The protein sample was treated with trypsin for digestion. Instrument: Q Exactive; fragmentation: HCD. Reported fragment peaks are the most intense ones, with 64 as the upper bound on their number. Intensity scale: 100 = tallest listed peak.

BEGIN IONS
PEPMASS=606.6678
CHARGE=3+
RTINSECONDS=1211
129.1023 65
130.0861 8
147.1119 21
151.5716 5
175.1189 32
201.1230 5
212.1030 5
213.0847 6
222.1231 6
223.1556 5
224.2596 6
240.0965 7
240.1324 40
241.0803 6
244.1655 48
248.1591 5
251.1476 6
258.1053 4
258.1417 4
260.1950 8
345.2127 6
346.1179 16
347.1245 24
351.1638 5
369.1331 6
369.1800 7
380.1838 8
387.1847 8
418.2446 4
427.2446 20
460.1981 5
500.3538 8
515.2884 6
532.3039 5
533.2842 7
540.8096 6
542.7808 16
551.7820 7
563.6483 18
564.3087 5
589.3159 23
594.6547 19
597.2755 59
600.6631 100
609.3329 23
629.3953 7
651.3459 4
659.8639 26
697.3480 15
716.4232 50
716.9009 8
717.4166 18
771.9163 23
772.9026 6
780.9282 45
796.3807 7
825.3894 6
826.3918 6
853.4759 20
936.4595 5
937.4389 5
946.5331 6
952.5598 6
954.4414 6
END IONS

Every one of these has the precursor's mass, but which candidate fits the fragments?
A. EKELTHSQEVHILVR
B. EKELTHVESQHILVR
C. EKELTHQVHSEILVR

EKELTHQVHSEILVR, choice C. Number of matched b and y ions: 9 for A, 9 for B and 15 for C.

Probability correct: 0.99
Annotated peaks: y1 = 175.1189 | b2-H2O = 240.1324 | b2 = 258.1417 | b3-H2O = 369.1800 | b3 = 387.1847 | y7-H2O++ = 418.2446 | y7++ = 427.2446 | y4 = 500.3538 | y9-NH3++ = 532.3039 | y9++ = 540.8096 | b9-H2O++ = 542.7808 | b9++ = 551.7820 | y14+++ = 563.6483 | precursor-H2O+++ = 600.6631 | y10++ = 609.3329 | y5 = 629.3953 | y11-NH3++ = 651.3459 | y11++ = 659.8639 | y6 = 716.4232 | y13-H2O++ = 771.9163 | b13++ = 772.9026 | y13++ = 780.9282 | y7 = 853.4759 | y8 = 952.5598